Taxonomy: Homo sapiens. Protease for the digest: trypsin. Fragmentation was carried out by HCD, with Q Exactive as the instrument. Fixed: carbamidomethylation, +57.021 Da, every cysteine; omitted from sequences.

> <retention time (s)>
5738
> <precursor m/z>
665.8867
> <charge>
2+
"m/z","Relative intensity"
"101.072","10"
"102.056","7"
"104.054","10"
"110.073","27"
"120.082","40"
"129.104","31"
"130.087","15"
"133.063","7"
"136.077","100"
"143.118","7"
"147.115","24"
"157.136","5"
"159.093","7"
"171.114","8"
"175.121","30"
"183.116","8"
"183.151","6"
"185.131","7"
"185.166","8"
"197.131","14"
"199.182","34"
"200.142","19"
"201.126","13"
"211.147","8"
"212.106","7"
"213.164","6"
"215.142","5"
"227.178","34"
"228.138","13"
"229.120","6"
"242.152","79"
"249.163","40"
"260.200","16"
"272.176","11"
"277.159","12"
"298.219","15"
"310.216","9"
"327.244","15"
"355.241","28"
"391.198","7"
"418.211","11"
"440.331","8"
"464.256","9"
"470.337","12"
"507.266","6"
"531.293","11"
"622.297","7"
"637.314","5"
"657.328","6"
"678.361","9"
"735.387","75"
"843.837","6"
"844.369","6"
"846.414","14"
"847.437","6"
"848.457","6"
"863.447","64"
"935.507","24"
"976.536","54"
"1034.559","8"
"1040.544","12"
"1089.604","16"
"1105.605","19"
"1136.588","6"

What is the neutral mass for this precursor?
1329.759 Da, calculated as (m/z − 1.00728) × 2.

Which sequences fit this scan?
GALLLQGFIQDR, very strong, 99%

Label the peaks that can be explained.
101.07 a2, 120.08 Imm-F, 175.12 y1, 242.15 b3, 298.22 internal ALL, 327.24 a4, 355.24 b4, 418.21 y3, 531.29 y4, 678.36 y5, 735.39 y6, 846.41 y7-NH3, 863.45 y7, 976.54 y8, 1089.60 y9

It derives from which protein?
Apoptosis regulator BAX (BAX, Q07812), residues 23 to 34.

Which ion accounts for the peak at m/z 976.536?
The ion observed at m/z 976.536 is y8. It represents the last 8 residues (LQGFIQDR), charge 1+.

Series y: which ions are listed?
y1, y3, y4, y5, y6, y7, y8 and y9.